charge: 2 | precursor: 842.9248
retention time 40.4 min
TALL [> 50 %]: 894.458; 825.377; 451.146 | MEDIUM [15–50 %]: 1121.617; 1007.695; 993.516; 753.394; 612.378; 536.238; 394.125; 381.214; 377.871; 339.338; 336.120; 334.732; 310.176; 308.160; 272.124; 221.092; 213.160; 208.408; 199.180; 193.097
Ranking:
1) GYDDIKVGDVIEAYK: confident, 99%
Modifications: none
Molecular formula: C76H117N17O26
Calculated monoisotopic mass: 1683.8356 Da
Precursor error: -0.3 ppm
Share of listed intensity explained: 55%
Bonds covered: 8 of 14
From protein: Translation initiation factor IF-2 (infB, Q8KFT1)
Location: 892-906
Organism: Chlorobaculum tepidum
Precursor neutral mass: 1683.835 Da
Stretches of unproven order: G1-Y2, G8-E12, Y14-K15
Annotated peaks: a2 (193.097); internal VI (213.160); b2 (221.092); internal VGD (272.124); y2 (310.176); b3 (336.120); y3 (381.214); internal YDD (394.125); b4 (451.146); y8 (894.458); y9 (993.516); y10 (1121.617)

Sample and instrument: Organism: Chlorobaculum tepidum TLS. Experimental condition: material: extracellular sulfur globules; time: 40 hours post incubation. The protease used was trypsin. Fragmentation: HCD.